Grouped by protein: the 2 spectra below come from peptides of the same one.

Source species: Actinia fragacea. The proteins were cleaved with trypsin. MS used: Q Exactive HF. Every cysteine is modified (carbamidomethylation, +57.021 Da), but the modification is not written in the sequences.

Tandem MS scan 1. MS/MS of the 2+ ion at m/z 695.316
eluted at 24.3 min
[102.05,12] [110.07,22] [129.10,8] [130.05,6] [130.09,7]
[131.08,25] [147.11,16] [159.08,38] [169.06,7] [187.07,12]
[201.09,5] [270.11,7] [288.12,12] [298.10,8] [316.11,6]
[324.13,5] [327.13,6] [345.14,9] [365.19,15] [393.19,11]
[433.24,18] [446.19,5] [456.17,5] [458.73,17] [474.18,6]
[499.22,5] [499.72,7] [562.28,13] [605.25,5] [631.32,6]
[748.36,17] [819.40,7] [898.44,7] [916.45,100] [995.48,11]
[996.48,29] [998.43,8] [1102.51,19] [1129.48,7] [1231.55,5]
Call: SAEGEPAWEGAGTK - 0.99
Ion assignments:
  147.11 y1 +K
  433.24 y5
  562.28 y6 +E
  748.36 y7 +W
  819.40 y8 +A
  916.45 y9 +P
  458.73 y9 2+
  1102.51 y11 +GE
  1231.55 y12 +E
  159.08 b2 +SA
  288.12 b3 +E
  345.14 b4 +G
  474.18 b5 +E
  129.10 y1-H2O
  130.09 y1-NH3
  898.44 y9-H2O
  270.11 b3-H2O
  327.13 b4-H2O
  456.17 b5-H2O
  131.08 a2
  446.19 a5
  169.06 int(EG-H2O)
  187.07 int(EG)
  201.09 int(AE)
  298.10 int(EGE-H2O)
  316.11 int(EGE)
  102.05 imm. E

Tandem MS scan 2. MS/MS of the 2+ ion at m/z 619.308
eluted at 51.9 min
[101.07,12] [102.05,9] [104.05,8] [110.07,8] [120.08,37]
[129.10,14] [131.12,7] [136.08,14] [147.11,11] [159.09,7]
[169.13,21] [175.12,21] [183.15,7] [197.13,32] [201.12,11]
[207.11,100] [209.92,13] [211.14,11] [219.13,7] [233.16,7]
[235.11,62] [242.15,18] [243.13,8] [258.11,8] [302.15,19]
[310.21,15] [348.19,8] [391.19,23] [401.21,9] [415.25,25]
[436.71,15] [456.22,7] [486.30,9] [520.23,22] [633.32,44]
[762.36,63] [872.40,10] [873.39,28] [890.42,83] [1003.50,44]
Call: SFIQELESER - 0.99
Ion assignments:
  175.12 y1 +R
  391.19 y3 +SE
  520.23 y4 +E
  633.32 y5 +L
  762.36 y6 +E
  890.42 y7 +Q
  1003.50 y8 +I
  235.11 b2 +SF
  348.19 b3 +I
  872.40 y7-H2O
  873.39 y7-NH3
  436.71 y7-H2O 2+
  207.11 a2
  242.15 int(IQ)
  243.13 int(EL)
  258.11 int(QE)
  101.07 imm. Q
  102.05 imm. E
  120.08 imm. F

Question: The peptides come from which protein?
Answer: Gelsolin-like protein 1 isoform X1 (LOC116300252, A0A6P8IE70, Actinia tenebrosa).

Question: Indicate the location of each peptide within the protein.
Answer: SAEGEPAWEGAGTK (32-45), SFIQELESER (223-232).

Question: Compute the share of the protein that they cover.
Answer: A total of 24 of 369 residues (7%).